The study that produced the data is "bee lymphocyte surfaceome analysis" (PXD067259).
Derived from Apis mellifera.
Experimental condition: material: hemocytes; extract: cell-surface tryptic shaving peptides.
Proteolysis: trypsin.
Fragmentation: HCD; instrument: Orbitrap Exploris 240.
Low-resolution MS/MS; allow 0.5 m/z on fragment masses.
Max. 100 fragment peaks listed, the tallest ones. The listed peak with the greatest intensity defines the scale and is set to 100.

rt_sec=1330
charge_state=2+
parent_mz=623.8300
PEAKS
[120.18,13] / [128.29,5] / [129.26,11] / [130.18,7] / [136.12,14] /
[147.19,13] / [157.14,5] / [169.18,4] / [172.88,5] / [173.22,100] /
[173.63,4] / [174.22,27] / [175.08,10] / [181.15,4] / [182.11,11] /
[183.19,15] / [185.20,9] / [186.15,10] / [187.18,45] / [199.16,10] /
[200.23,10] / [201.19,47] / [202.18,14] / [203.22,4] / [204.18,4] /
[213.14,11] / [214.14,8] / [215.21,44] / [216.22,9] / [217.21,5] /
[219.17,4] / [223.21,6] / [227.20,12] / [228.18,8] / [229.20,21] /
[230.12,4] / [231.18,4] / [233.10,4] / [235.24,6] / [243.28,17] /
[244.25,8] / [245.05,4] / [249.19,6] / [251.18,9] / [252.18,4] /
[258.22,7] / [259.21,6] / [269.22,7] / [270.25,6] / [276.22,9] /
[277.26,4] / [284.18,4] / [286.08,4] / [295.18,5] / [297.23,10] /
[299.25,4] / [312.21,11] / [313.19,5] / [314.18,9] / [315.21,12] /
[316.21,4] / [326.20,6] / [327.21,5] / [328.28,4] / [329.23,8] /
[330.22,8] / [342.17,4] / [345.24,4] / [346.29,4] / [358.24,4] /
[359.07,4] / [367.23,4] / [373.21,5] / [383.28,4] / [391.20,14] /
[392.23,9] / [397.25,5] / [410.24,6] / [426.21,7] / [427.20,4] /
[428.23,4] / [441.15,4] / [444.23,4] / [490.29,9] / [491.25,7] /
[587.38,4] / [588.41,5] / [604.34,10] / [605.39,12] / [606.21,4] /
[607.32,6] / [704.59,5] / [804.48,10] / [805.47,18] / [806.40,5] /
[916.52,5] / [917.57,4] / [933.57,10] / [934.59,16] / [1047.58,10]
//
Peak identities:
- 147.19: y1
- 276.22: y2
- 391.20: y3
- 490.29: y4
- 604.34: y5
- 804.48: y7
- 933.57: y8
- 201.19: b2
- 314.18: b3
- 129.26: y1-H2O
- 258.22: y2-H2O
- 373.21: y3-H2O
- 587.38: y5-NH3
- 916.52: y8-NH3
- 183.19: b2-H2O
- 173.22: a2
Top hit: SIIETVNVDEK
ID confidence: 99%
Modifications: none | Molecular formula: C53H91N13O21 | Theoretical neutral mass: 1245.6452 Da | Explained intensity: 29% | Backbone bonds with an ion: 8 of 10 | Organism: Apis mellifera | Observed mass: 1245.645 Da